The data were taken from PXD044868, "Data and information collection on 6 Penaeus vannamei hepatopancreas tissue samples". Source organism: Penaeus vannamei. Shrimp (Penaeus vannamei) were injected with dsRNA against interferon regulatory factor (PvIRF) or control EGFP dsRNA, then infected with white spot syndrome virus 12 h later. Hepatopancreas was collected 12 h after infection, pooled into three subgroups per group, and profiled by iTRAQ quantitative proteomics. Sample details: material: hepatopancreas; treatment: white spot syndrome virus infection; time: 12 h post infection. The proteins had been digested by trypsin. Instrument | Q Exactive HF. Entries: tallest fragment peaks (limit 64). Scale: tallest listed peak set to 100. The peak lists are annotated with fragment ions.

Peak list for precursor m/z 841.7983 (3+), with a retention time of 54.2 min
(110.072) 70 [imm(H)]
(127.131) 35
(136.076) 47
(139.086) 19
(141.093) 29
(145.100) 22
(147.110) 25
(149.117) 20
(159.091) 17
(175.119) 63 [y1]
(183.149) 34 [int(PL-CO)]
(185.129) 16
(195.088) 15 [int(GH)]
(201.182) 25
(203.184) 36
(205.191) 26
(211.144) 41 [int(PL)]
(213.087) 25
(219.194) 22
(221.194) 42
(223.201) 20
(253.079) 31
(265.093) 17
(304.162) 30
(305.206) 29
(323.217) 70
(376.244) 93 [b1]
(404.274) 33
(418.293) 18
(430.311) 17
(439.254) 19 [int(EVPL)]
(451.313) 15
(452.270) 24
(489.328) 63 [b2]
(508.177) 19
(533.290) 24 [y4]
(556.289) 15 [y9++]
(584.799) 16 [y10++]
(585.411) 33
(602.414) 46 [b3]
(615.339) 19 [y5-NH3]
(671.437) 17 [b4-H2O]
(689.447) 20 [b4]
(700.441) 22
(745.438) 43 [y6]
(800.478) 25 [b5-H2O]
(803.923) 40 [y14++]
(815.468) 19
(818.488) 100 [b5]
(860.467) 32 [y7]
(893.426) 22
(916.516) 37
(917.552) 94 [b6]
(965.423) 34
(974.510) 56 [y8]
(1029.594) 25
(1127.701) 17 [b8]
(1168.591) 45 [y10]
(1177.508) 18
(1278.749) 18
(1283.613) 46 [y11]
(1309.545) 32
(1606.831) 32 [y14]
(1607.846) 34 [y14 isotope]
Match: [iTRAQ8plex]-AILSEVPLIDGHNDLVMNIR
Confidence: 0.99
Modified residues: an iTRAQ 8-plex tag on the N-terminus; Elemental formula: C104[13C]7H187N30[15N]O33S; Theoretical neutral mass: 2522.3833 Da; Precursor mass error: -4.1 ppm; Intensity explained: 53%; Bonds covered: 15 of 19; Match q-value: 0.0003; Protein match: Dipeptidase (C7M84_020850, A0A3R7P503); Location: 62-81; Stretches of unproven order: P7-L8, L15-V16, M17-I19